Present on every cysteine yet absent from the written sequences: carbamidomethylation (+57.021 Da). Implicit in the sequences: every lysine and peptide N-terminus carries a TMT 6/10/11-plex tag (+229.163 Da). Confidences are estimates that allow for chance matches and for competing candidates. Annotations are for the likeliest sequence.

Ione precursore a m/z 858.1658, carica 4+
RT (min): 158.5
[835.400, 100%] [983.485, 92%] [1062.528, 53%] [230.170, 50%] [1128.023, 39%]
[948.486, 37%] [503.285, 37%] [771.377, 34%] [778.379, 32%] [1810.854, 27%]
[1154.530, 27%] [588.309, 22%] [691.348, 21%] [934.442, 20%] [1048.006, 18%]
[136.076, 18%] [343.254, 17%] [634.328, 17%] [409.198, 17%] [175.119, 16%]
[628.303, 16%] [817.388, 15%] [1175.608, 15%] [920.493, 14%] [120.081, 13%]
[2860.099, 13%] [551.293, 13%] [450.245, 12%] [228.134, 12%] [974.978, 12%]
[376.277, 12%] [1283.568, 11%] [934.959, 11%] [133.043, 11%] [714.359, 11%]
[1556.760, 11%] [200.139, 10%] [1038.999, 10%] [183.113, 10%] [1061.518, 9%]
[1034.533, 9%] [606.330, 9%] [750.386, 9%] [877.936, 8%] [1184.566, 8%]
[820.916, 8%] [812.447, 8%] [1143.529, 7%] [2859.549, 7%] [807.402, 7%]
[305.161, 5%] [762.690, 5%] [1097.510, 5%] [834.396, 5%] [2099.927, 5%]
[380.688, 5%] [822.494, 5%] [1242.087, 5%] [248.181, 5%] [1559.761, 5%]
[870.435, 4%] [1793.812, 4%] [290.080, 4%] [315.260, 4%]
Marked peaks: 120.081 F immonium, 133.043 C(cam) immonium, 136.076 Y immonium, 175.119 y1, 200.139 int(LN-CO), 228.134 int(LN), 230.170 tag ion, 290.080 int(CE), 305.161 y2-NH3, 315.260 a1, 343.254 b1, 450.245 y4, 503.285 b2, 551.293 y5, 606.330 a3, 634.328 b3, 691.348 b4, 714.359 y6, 750.386 a5, 771.377 y7, 778.379 b5, 807.402 a6, 812.447 int(PNNKE), 817.388 b6-H2O, 820.916 y12²⁺, 835.400 b6, 877.936 y13²⁺, 920.493 a7, 934.442 y8, 934.959 y14²⁺, 948.486 b7, 974.978 y15-NH3²⁺, 983.485 y15²⁺, 1034.533 a8, 1038.999 y16-H2O²⁺, 1048.006 y16²⁺, 1062.528 b8, 1097.510 y9, 1128.023 y17²⁺, 1154.530 y10, 1175.608 b9, 1184.566 y18²⁺, 1283.568 y11
Hits:
  LCMGSGLNLCEPNNKEGYYGYTGAFR [very high]
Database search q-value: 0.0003
Protein: Serotransferrin (TF, P02787)
Residues: 516-541
Taxon: Homo sapiens
Neutral mass: 3428.634 Da
Stretches of unproven order: G23-F25

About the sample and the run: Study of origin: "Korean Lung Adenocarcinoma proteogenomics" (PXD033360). This sample is of Homo sapiens origin. Experimental condition: material: lung tissue; clinical group: never-smoker lung adenocarcinoma without EGFR or ALK alteration; extract: tryptic peptides, high-pH reversed-phase fraction, global proteome; fraction: 14. Cleaved with trypsin. Instrument: Q Exactive (fragmentation by HCD).